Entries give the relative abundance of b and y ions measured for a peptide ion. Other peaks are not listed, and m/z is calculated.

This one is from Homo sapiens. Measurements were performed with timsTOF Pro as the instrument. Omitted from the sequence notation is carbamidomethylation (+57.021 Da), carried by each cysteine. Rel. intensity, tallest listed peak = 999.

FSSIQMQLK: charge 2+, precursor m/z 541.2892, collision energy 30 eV
235.108	252	b2
260.197	347	y2
322.140	206	b3
388.255	225	y3
519.296	999	y4
647.354	942	y5
694.323	351	b6
760.439	454	y6
847.471	778	y7
934.503	408	y8
935.466	172	b8

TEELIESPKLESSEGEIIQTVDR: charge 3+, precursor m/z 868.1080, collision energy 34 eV
290.146	394	y2
360.140	643	b3
473.224	545	b4
487.269	477	y8(2+)
490.262	469	y4
586.308	726	b5
618.321	999	y5
731.405	741	y6
786.886	787	b14(2+)
802.383	598	b7
815.396	643	b15(2+)
844.489	515	y7
879.918	726	b16(2+)
936.460	386	b17(2+)
944.487	340	y17(2+)
973.531	333	y8
1030.553	636	y9
1159.595	348	y10
1186.613	500	y21(2+)
1269.657	386	b11
1356.689	424	b12

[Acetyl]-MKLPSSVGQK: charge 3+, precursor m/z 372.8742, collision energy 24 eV
332.193	681	y3
408.235	627	y8(2+)
415.237	481	b3
431.261	999	y4
472.282	681	y9(2+)
518.293	890	y5
605.325	400	y6
702.378	481	y7

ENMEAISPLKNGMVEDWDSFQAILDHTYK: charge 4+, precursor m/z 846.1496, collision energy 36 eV
244.093	447	b2
310.176	514	y2
375.133	400	b3
411.224	383	y3
445.243	406	y7(2+)
480.761	257	y8(2+)
504.176	295	b4
544.790	406	y9(2+)
548.283	631	y4
575.213	321	b5
618.325	257	y10(2+)
642.816	237	b12(2+)
661.841	315	y11(2+)
663.310	611	y5
688.297	193	b6
708.336	330	b13(2+)
719.354	210	y12(2+)
757.871	248	b14(2+)
775.329	225	b7
776.394	999	y6
812.394	418	y13(2+)
822.392	126	b15(2+)
869.907	216	y14(2+)
879.905	146	b16(2+)
889.478	488	y7
934.429	485	y15(2+)
960.515	800	y8
983.963	312	y16(2+)
985.466	555	b9
1030.459	199	b18(2+)
1049.483	456	y17(2+)
1073.975	190	b19(2+)
1077.994	269	y18(2+)
1088.573	301	y9
1135.015	301	y19(2+)
1199.063	310	y20(2+)
1227.604	315	b11
1235.642	134	y10
1247.057	164	b22(2+)
1255.605	152	y21(2+)
1284.625	140	b12
1304.131	114	y22(2+)
1322.674	146	y11
1347.647	242	y23(2+)
1437.701	111	y12
1439.708	143	y25(2+)

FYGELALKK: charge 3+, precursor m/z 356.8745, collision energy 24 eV
275.208	971	y2
388.292	575	y3
459.329	999	y4
572.413	631	y5
758.477	622	y7

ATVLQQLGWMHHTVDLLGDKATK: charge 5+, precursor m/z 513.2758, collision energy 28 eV
319.198	291	y3
447.293	999	y4
562.320	291	y5
619.341	373	y6
717.889	392	y13(2+)
732.425	461	y7
783.409	335	y14(2+)
845.509	379	y8
876.448	436	y15(2+)
904.959	790	y16(2+)
960.536	335	y9

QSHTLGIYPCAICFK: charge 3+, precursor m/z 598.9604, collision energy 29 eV
448.212	999	y7(2+)
454.212	805	y3
499.259	620	b9(2+)
567.289	916	b5
567.296	389	y4
579.274	500	b10(2+)
638.333	204	y5
671.335	416	b12(2+)
737.394	564	b7
798.364	694	y6
895.416	629	y7
900.457	416	b8